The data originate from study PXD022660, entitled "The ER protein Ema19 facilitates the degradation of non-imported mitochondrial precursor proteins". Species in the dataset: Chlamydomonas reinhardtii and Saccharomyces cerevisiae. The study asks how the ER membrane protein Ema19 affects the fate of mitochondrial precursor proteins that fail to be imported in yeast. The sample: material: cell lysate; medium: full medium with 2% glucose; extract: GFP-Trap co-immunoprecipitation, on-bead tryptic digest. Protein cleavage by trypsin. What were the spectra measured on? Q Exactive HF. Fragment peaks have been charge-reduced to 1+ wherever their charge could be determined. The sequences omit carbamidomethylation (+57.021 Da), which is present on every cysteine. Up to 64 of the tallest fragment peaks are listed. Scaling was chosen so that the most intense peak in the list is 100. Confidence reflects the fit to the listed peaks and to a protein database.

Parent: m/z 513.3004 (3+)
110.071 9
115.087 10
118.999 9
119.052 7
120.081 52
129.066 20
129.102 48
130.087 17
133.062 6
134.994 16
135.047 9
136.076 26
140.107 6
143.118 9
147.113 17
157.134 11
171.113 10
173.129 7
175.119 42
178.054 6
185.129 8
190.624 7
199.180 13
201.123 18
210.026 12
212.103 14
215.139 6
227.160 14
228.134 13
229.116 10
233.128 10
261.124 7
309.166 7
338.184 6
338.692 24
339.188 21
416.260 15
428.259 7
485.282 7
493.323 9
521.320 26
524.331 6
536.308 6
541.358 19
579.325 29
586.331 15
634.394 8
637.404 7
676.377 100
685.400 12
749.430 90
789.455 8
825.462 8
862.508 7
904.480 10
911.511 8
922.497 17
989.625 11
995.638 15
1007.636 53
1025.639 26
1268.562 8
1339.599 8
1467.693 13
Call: GRPPIIDLPYIQR (secure)
Chemical formula: C71H116N20O18; Monoisotopic mass: 1536.8776 Da; Intensity explained: 36%; Bonds covered: 7 of 12; Source protein: Chromatin structure-remodeling complex subunit RSC2 (RSC2, Q06488); Location: 268-280; Protein's organism: Saccharomyces cerevisiae; Order taken from the database: G1-I5, I11-Q12
Peak labels:
136.076 immonium Y
175.119 y(1)
338.692 y(5) 2+
416.260 y(3)
493.323 a(5)
521.320 b(5)
536.308 internal PPIID
579.325 y(4)
676.377 y(5)
749.430 b(7)
789.455 y(6)
862.508 b(8)
904.480 y(7)